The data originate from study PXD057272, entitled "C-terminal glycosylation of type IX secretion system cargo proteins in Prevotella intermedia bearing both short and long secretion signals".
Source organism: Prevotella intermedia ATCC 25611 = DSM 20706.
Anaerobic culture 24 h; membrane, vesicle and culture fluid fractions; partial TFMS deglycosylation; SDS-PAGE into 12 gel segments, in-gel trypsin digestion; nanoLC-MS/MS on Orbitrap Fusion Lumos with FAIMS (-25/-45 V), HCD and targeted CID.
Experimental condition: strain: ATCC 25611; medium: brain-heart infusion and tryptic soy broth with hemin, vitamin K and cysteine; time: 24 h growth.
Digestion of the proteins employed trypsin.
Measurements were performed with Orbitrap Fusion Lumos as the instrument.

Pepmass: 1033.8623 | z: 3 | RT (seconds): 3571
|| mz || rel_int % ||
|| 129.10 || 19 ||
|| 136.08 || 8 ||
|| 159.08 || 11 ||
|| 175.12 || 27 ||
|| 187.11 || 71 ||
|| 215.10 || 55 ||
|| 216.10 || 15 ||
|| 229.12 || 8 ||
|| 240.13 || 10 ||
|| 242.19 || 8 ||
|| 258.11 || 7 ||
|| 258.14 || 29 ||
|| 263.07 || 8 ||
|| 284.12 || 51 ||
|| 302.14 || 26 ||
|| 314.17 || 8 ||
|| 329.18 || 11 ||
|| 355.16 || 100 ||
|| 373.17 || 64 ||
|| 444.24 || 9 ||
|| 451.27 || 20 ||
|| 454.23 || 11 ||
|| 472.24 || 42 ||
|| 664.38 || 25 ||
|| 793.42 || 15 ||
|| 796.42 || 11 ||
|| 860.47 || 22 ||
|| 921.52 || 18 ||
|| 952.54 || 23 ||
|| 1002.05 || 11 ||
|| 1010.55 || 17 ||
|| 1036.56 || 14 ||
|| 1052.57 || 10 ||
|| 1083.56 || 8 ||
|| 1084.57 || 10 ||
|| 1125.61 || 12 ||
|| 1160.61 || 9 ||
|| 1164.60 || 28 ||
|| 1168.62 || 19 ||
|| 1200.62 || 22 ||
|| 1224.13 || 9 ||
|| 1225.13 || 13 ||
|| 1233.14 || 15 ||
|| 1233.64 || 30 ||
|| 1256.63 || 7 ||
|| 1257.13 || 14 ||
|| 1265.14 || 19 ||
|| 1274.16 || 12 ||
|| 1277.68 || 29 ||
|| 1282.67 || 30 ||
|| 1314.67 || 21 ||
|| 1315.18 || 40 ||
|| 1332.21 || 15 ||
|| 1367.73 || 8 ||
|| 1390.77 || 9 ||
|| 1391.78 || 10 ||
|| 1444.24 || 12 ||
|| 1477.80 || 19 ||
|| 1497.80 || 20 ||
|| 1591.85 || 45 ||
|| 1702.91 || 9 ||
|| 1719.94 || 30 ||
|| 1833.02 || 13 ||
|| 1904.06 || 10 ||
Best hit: DVSAVVESFM(ox)DAIKNSLLENKENVYLR
Confidence in the match: 0.99
Elemental formula: C135H219N35O46S
Theoretical neutral mass: 3098.5594 Da
Share of listed intensity explained: 83%
Backbone bonds with an ion: 20 of 26
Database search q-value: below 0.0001
Organism: Prevotella intermedia
Peak annotations: b_4-H2O = 355.16 | a_2 = 187.11 | b_4 = 373.17 | b_2 = 215.10 | b_3-H2O = 284.12 | y_13 = 1591.85 | b_5 = 472.24 | y_22(2+) iso1 = 1315.18 | y_14 = 1719.94 | y_21-CH4SO(2+) iso1 = 1233.64 | y_22-CH4SO(2+) = 1282.67 | y_10 = 1277.68 | internal KE = 258.14 | y_9 = 1164.60 | y_1 = 175.12 | b_3 = 302.14 | y_5 = 664.38 | y_16(2+) = 952.54 | y_20(2+) = 1200.62 | y_14(2+) = 860.47 | y_22(2+) = 1314.67 | y_3 = 451.27 | y_20-CH4SO(2+) = 1168.62 | y_12 = 1477.80 | y_21(2+) = 1265.14 | y_7 = 921.52 | y_21-CH4SO(2+) = 1233.14 | y_6 = 793.42 | y_21-NH3(2+) iso1 = 1257.13 | y_15 = 1833.02 | internal SA = 159.08 | y_13(2+) = 796.42 | b_5-H2O = 454.23 | y_16 = 1904.06 | y_11 iso1 = 1391.78 | internal KE-H2O = 240.13 | y_11 = 1390.77 | a_5 = 444.24 | y_14-NH3 = 1702.91 | y_18(2+) = 1083.56 | internal IK = 242.19 | internal VE = 229.12 | Y immonium = 136.08 | internal M(ox)D = 263.07 | y_21-NH3(2+) = 1256.63